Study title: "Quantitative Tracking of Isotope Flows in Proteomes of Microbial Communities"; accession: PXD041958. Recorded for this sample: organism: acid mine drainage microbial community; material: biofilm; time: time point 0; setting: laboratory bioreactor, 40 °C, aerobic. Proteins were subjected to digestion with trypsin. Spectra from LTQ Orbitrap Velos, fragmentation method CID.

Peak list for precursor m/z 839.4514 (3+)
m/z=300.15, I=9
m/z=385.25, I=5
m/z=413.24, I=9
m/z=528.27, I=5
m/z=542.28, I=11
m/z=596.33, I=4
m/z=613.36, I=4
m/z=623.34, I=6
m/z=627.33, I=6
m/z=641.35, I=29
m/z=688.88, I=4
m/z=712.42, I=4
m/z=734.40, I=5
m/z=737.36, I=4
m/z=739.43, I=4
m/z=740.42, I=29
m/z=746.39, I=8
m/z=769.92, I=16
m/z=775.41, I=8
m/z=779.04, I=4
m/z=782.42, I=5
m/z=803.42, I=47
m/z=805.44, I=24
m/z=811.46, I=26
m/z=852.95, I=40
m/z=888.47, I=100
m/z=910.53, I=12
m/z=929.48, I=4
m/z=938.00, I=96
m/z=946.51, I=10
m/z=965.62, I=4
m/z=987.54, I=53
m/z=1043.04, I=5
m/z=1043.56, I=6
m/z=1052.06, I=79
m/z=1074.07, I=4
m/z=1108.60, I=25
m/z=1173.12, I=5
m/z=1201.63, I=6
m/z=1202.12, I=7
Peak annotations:
y12²⁺	688.88
y13²⁺	746.39
y14²⁺	803.42
y15²⁺	852.95
y16²⁺	888.47
y17²⁺	938.00
y18²⁺	987.54
y19²⁺	1052.06
y20²⁺	1108.60
y21²⁺	1173.12
y21³⁺	782.42
y22²⁺	1201.63
b3	300.15
b4	413.24
b5	542.28
b6	641.35
b7	740.42
b8	811.46
b9	910.53
y17-NH3²⁺	929.48
b6-H2O	623.34
a4	385.25
a6	613.36
a7	712.42
Top candidate: LGEIEVVAVNDLTDTDHLAHLLK with an M+1 precursor
ID confidence: very high
Could also be: -
Modified residues: none
Formula: C111H183N29O37
Calculated mass: 2514.3330 Da
Order taken from the database: L12-K23